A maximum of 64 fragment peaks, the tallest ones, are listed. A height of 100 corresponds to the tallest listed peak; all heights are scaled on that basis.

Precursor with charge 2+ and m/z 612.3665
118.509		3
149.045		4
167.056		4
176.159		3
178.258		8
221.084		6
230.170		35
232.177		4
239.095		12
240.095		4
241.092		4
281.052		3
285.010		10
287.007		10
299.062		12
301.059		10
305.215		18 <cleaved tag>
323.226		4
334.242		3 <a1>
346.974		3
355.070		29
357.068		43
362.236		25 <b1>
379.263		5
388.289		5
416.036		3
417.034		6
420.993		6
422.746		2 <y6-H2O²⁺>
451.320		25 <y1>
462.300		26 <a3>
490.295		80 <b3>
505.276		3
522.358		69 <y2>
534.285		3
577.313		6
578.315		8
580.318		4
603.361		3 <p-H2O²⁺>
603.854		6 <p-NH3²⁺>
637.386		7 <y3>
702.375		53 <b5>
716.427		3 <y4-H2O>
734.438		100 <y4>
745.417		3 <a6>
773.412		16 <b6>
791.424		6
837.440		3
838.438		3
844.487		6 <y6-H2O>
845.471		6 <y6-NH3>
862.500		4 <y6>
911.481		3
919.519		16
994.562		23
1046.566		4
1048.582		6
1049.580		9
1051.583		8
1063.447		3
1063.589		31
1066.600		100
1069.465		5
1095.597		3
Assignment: [+304.2071]-GAGPDAK[+304.2071], 0.99
Modified residues: a TMTpro tag on the N-terminus and a TMTpro tag on K7
Elemental formula: C41[13C]14H92N10[15N]4O16
Theoretical neutral mass: 1222.7167 Da
Matched intensity: 49%
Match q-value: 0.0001
Precursor neutral mass: 1222.718 Da

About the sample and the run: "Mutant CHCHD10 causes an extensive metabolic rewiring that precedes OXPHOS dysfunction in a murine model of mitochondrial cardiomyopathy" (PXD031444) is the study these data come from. Sample species: Mus musculus. Experimental condition: material: heart. Proteins were subjected to digestion with trypsin. Fragmentation: HCD; instrument: Orbitrap Fusion Lumos.